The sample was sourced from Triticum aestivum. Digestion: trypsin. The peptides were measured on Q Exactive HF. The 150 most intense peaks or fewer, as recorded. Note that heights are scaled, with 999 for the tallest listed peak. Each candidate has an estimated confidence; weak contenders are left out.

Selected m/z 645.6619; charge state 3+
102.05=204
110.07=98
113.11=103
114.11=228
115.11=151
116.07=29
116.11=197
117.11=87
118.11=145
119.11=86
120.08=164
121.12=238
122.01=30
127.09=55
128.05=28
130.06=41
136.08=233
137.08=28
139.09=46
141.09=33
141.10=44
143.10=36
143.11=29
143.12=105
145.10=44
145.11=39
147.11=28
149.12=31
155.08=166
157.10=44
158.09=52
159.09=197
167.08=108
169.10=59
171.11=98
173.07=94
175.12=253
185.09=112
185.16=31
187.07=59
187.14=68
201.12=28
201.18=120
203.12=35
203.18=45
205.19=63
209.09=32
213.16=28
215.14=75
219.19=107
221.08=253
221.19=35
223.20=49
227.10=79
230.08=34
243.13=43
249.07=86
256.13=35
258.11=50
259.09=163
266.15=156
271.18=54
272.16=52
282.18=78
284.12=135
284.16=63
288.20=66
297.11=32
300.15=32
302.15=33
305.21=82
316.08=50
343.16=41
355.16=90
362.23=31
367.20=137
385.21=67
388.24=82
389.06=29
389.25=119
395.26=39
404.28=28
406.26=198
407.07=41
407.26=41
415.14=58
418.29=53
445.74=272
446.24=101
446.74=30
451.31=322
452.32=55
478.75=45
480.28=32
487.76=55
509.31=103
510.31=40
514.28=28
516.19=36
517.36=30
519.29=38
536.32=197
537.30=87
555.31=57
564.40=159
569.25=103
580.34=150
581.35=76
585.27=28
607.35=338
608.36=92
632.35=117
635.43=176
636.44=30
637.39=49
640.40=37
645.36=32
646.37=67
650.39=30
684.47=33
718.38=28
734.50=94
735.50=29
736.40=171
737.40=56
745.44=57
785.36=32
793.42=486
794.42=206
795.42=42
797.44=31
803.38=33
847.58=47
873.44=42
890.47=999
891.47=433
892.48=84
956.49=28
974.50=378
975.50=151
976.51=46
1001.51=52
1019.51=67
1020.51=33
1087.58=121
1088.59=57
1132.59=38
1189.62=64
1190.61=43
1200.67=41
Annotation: 175.12 is y1; 288.20 is y2; 389.25 is y3; 536.32 is y4; 607.35 is y5; 736.40 is y6; 793.42 is y7; 890.47 is y8; 445.74 is y8++; 1019.51 is y9; 1132.59 is y10; 1189.62 is y11; 249.07 is b2; 803.38 is b8; 158.09 is y1-NH3; 271.18 is y2-NH3; 519.29 is y4-NH3; 718.38 is y6-H2O; 873.44 is y8-NH3; 1001.51 is y9-H2O; 415.14 is b4-H2O; 785.36 is b8-H2O; 221.08 is a2; 258.11 is int. GEA; 266.15 is int. PSV-H2O; 272.16 is int. TLG; 284.12 is int. EPG; 284.16 is int. PSV; 300.15 is int. GLE; 355.16 is int. PGEA; 385.21 is int. PSVT; 555.31 is int. PSVTLG; 102.05 is Imm-E; 113.11 is tag reporter; 114.11 is tag reporter; 115.11 is tag reporter; 116.11 is tag reporter; 117.11 is tag reporter; 118.11 is tag reporter; 119.11 is tag reporter; 121.12 is tag reporter; 446.24 is y8++ isotope; 446.74 is y8++ 2nd isotope; 608.36 is y5 isotope; 737.40 is y6 isotope; 794.42 is y7 isotope; 795.42 is y7 2nd isotope; 891.47 is y8 isotope; 892.48 is y8 2nd isotope; 1020.51 is y9 isotope; 1190.61 is y11 isotope
Top candidate: VC[Methylthio]PSVTLGLEPGEAFTIR (99%)
Precursor error: -0.1 ppm